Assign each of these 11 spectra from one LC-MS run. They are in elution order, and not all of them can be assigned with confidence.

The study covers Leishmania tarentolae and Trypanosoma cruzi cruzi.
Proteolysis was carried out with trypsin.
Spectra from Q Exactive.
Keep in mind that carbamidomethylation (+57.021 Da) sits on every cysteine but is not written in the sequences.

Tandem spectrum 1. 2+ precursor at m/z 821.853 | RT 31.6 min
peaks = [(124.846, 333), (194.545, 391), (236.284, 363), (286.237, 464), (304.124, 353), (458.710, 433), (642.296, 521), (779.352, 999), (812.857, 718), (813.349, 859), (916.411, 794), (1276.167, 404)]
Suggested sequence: EEGYTFHHNEHSR, 0.90
Peak assignments: y7^2 = 458.710 | y5 = 642.296 | y6 = 779.352 | prec-18^2 = 812.857 | prec-17^2 = 813.349 | y7 = 916.411

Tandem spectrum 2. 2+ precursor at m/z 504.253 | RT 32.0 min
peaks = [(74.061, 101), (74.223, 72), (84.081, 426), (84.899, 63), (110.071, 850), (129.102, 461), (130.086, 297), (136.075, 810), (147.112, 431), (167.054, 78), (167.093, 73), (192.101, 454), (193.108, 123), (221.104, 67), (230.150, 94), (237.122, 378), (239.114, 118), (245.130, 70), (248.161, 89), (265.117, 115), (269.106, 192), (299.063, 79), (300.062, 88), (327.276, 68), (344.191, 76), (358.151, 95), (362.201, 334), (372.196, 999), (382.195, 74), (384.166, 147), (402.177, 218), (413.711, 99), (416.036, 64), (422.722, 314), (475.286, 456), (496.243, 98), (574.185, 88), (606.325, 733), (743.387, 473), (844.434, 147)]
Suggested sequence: YTHMLGGTK, 0.99
Peak assignments: T immonium = 74.061 | K-17 immonium = 84.081 | H immonium = 110.071 | y1-18 = 129.102 | y1-17 = 130.086 | Y immonium = 136.075 | y1 = 147.112 | int TH-18 = 221.104 | y2-18 = 230.150 | a2 = 237.122 | int TH = 239.114 | int ML = 245.130 | y2 = 248.161 | b2 = 265.117 | int HM = 269.106 | y4-18 = 344.191 | y4 = 362.201 | y7^2 = 372.196 | b3-18 = 384.166 | b3 = 402.177 | y8-18^2 = 413.711 | y8^2 = 422.722 | y5 = 475.286 | y6 = 606.325 | y7 = 743.387 | y8 = 844.434

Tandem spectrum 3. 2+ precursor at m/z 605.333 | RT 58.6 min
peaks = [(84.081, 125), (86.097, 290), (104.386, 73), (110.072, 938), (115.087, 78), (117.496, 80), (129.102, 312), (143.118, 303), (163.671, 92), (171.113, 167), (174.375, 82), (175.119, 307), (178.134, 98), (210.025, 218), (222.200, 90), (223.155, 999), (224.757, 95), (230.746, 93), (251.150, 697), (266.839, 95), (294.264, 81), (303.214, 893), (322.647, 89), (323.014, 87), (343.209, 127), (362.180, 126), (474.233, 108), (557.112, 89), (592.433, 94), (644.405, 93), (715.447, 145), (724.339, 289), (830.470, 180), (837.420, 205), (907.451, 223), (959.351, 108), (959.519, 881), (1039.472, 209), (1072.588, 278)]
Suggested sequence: HIEDAILDKR, 0.99
Peak assignments: K-17 immonium = 84.081 | L/I immonium = 86.097 | H immonium = 110.072 | y1 = 175.119 | a2 = 223.155 | b2 = 251.150 | y2 = 303.214 | b3-18 = 362.180 | y5 = 644.405 | y6 = 715.447 | y7 = 830.470 | b8 = 907.451 | y8 = 959.519 | y9 = 1072.588

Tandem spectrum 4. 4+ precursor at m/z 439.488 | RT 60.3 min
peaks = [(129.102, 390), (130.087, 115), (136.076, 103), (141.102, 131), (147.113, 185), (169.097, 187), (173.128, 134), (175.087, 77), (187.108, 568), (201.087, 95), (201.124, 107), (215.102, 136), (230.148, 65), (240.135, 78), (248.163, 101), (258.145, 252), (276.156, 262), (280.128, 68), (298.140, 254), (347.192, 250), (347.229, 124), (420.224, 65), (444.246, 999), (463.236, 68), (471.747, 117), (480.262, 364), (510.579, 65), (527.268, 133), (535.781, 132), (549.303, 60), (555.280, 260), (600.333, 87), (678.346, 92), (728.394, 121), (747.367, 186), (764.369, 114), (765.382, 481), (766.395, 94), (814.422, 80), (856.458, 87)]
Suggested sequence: DVKKEVDQQLQPAEK, 0.99
Peak assignments: y1-18 = 129.102 | y1-17 = 130.087 | int PA-28 = 141.102 | y1 = 147.113 | int PA = 169.097 | a2 = 187.108 | int AE = 201.087 | b2 = 215.102 | y2-18 = 258.145 | y2 = 276.156 | int PAE-18 = 280.128 | int PAE = 298.140 | y3 = 347.192 | y4 = 444.246 | b8-17^2 = 463.236 | b8^2 = 471.747 | b9-17^2 = 527.268 | b9^2 = 535.781 | y5-17 = 555.280 | b5 = 600.333 | b7 = 814.422

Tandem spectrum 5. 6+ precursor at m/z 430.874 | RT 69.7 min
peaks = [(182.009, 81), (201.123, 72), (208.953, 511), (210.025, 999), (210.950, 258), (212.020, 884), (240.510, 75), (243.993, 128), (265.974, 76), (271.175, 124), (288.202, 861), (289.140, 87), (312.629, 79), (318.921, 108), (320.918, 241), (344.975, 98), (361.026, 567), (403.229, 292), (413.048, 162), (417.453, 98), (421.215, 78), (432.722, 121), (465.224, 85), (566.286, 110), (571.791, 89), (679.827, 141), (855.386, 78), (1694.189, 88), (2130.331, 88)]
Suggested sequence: MKENATRYPMSEHRPGEYDIR, 0.90
Peak assignments: y2-17 = 271.175 | y2 = 288.202 | y3 = 403.229 | int TRY = 421.215 | y4 = 566.286 | y9^2 = 571.791 | y11^2 = 679.827

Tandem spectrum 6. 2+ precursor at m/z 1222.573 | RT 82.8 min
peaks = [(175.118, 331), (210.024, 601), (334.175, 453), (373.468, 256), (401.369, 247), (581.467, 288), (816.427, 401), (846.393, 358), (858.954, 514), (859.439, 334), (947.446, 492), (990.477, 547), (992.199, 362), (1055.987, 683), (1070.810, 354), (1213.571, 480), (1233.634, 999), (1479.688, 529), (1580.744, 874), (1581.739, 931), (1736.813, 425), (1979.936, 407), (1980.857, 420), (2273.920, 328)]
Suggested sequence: YGLMGGEGVTMDSAKMQQQKER, 0.90
Peak assignments: y1 = 175.118 | b3 = 334.175 | y6 = 816.427 | b9-18 = 846.393 | b10-18 = 947.446 | y18^2 = 990.477 | y19^2 = 1055.987 | prec-18^2 = 1213.571 | y10 = 1233.634 | y12 = 1479.688 | y13 = 1580.744 | y13 isotope = 1581.739 | y15 = 1736.813 | y18 = 1979.936

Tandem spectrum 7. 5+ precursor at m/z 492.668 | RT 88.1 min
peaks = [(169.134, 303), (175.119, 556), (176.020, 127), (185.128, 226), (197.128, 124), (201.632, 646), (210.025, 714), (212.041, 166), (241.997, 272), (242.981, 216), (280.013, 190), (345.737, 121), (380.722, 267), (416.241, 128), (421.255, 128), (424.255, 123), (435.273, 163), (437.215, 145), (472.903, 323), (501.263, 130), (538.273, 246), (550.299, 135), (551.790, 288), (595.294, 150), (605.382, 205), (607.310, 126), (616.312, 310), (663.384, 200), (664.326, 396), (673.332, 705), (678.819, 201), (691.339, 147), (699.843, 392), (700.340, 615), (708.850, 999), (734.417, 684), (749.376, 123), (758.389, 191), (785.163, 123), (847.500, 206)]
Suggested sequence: IALLHGLEPVANETAQERDARR, 0.98
Peak assignments: int PV-28 = 169.134 | y1 = 175.119 | b2 = 185.128 | int PV = 197.128 | y3^2 = 201.632 | int LLHG = 421.255 | b8^2 = 424.255 | int ALLH = 435.273 | int HGLE = 437.215 | y12^3 = 472.903 | y8^2 = 501.263 | y14^3 = 538.273 | y9^2 = 551.790 | b6 = 605.382 | y10-18^2 = 607.310 | y10^2 = 616.312 | y11-18^2 = 664.326 | y11^2 = 673.332 | y12-18^2 = 699.843 | y12-17^2 = 700.340 | y12^2 = 708.850 | y13-18^2 = 749.376 | y13^2 = 758.389 | b8 = 847.500

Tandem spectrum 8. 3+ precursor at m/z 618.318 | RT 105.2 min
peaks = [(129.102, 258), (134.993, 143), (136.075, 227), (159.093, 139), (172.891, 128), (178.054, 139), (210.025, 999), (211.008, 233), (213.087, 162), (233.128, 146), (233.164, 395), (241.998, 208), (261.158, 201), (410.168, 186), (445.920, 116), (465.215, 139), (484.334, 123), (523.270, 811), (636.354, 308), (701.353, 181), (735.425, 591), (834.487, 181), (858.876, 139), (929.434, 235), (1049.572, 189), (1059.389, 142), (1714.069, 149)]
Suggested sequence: LFEAMPDNTVVLPGHGR, 0.90
Peak assignments: a2 = 233.164 | b2 = 261.158 | y5 = 523.270 | y6 = 636.354 | y7 = 735.425 | y8 = 834.487 | y10 = 1049.572

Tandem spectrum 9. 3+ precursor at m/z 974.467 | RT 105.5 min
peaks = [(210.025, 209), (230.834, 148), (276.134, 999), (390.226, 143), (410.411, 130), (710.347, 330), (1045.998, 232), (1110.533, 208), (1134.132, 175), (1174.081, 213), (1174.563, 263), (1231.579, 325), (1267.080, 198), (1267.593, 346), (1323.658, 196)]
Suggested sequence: FQIADQQSPLATSDGMGREELAHTYR, 0.60
Peak assignments: b2 = 276.134 | y12^2 = 710.347 | y19^2 = 1045.998 | y21^2 = 1174.081 | y22^2 = 1231.579 | y23^2 = 1267.080 | y24^2 = 1323.658

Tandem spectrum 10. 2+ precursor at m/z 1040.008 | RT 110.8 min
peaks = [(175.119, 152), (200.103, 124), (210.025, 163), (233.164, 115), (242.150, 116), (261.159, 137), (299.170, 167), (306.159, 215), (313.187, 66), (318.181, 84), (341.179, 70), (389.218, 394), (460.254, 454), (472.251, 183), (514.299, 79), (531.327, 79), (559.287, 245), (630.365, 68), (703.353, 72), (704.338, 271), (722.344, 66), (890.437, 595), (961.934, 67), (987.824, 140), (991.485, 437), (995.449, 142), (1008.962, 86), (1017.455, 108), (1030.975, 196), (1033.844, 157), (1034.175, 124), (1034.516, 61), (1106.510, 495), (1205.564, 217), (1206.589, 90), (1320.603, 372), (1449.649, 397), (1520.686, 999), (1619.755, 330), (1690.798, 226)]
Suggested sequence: FLQAVAEDVDTPAYSPAER, 0.99
Peak assignments: y1 = 175.119 | int QA = 200.103 | a2 = 233.164 | int LQ = 242.150 | b2 = 261.159 | int QAV = 299.170 | int LQA = 313.187 | b3 = 389.218 | b4 = 460.254 | y4 = 472.251 | y5 = 559.287 | b6 = 630.365 | y6-18 = 704.338 | y6 = 722.344 | y8 = 890.437 | y9 = 991.485 | y10 = 1106.510 | y12 = 1320.603 | y13 = 1449.649 | y14 = 1520.686 | y15 = 1619.755 | y16 = 1690.798

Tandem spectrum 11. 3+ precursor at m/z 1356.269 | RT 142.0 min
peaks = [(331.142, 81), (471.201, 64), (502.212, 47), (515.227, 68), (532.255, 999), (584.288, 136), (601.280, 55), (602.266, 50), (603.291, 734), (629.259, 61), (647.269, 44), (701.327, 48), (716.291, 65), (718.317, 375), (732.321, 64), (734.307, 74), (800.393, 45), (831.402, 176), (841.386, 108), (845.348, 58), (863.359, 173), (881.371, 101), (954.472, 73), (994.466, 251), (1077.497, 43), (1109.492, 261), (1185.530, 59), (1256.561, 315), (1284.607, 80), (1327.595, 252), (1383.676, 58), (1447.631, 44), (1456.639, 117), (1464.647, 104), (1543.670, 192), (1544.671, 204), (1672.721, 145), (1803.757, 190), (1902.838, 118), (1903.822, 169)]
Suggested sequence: AMTVDESFPVCNIGAEICAVVMESEAFDYLDAPMER, 0.99
Peak assignments: int CAV = 331.142 | int PVCN = 471.201 | y4-17 = 515.227 | y4 = 532.255 | int PVCNI = 584.288 | y5 = 603.291 | b6-18 = 629.259 | b6 = 647.269 | b7-18 = 716.291 | y6 = 718.317 | b7 = 734.307 | y7 = 831.402 | b8-18 = 863.359 | b8 = 881.371 | y8 = 994.466 | b10 = 1077.497 | y9 = 1109.492 | y10 = 1256.561 | y11 = 1327.595 | b13-17 = 1447.631 | y12 = 1456.639 | b13 = 1464.647 | y13 = 1543.670 | y13 isotope = 1544.671 | y14 = 1672.721 | y15 = 1803.757 | y16 = 1902.838